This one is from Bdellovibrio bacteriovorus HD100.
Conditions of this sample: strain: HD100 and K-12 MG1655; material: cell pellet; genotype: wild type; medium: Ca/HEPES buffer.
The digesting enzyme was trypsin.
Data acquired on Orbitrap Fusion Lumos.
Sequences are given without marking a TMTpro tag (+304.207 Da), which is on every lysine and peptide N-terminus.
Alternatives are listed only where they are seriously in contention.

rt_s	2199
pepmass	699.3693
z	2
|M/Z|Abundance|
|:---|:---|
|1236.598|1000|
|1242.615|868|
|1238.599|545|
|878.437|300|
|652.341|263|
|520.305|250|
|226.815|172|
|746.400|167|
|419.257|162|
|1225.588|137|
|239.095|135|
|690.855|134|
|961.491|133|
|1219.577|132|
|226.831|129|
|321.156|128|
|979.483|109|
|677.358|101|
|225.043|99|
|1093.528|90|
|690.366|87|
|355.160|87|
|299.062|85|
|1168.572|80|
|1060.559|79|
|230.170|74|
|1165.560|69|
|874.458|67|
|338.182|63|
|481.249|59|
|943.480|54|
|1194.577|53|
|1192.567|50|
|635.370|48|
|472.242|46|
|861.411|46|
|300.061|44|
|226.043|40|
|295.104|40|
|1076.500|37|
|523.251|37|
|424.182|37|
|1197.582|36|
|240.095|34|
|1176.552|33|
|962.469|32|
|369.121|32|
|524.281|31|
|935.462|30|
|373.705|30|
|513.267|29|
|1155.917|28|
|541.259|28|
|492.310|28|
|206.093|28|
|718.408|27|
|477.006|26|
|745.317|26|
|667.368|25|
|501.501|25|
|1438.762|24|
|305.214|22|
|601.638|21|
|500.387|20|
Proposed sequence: NTPEQSVYR, probability 99%
PTMs: only the fixed ones | Formula: C54[13C]7H97N15[15N]2O20 | Calculated monoisotopic mass: 1396.7271 Da | Matched intensity: 33% | Cleavages seen: 6 of 8 | Protein: Uncharacterized protein (Bd3529, Q6MHL2) | Species: Bdellovibrio bacteriovorus | Measured neutral mass: 1396.724 Da
Annotated peaks: tag ion at 305.214; y2-NH3 at 321.156; y2 at 338.182; internal PEQ at 355.160; b1 at 419.257; a2 at 492.310; b2 at 520.305; y4 at 524.281; internal PEQSV at 541.259; y5 at 652.341; parent-H2O^2 at 690.366; parent-NH3^2 at 690.855; a4 at 718.408; b4 at 746.400; y7-NH3 at 861.411; b5 at 874.458; y7 at 878.437; b6-H2O at 943.480; b6 at 961.491; y8 at 979.483; b7 at 1060.559